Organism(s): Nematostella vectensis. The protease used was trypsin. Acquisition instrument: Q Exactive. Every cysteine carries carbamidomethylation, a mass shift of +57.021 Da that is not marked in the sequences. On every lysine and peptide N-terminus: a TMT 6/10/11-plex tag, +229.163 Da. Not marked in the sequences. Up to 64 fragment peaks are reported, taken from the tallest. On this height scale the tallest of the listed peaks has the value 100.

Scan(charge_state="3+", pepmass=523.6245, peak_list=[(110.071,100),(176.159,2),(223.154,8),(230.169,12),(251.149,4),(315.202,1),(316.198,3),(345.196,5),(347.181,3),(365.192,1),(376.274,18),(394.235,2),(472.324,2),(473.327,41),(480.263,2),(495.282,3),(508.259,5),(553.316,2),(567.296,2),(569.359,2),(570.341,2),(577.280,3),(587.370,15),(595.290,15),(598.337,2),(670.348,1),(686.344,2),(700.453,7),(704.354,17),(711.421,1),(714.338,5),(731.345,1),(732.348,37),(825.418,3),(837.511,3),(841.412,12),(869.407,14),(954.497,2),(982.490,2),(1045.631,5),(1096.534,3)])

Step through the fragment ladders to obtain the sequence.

The precursor at m/z 523.6245, charge 3+, has a neutral mass of 1567.852 Da.

For the y series, read from the C-terminus and start from water plus a proton (19.018):
y1 376.274: +357.256 = K(+229.16)
y2 473.327: +97.053 = P
y3 587.370: +114.043 = N
y4 700.453: +113.083 = L/I
y5 837.511: +137.058 = H
Whole peptide (MH+) minus the last y ion: 731.35 = a gap (residues unknown)

From a start of one proton (1.007), the b ions read from the N-terminal end:
b1 345.196: +344.189 = D with the terminal +229.16
b2 508.259: +163.063 = Y
b3 595.290: +87.031 = S
b4 732.348: +137.058 = H
b5 869.407: +137.059 = H
b6 982.490: +113.083 = L/I
b7 1096.534: +114.044 = N
Gap between the last b ion and the whole peptide (MH+, less water): 454.31 = a gap that fits K(+229.16) + P (order open)

Peptide match DYSHHINPK; calc. mass 1567.851 Da. Telling L from I takes more than these masses.

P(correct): 99%
Annotated peaks: 376.274 -> y1 | 473.327 -> y2 | 587.370 -> y3 | 700.453 -> y4 | 837.511 -> y5 | 345.196 -> b1 | 508.259 -> b2 | 595.290 -> b3 | 732.348 -> b4 | 869.407 -> b5 | 982.490 -> b6 | 1096.534 -> b7 | 569.359 -> y3-H2O | 570.341 -> y3-NH3 | 577.280 -> b3-H2O | 714.338 -> b4-H2O | 480.263 -> a2 | 567.296 -> a3 | 704.354 -> a4 | 841.412 -> a5 | 954.497 -> a6 | 223.154 -> int(HI-CO) | 251.149 -> int(HI) | 365.192 -> int(HIN) | 110.071 -> H immonium | 230.169 -> whole tag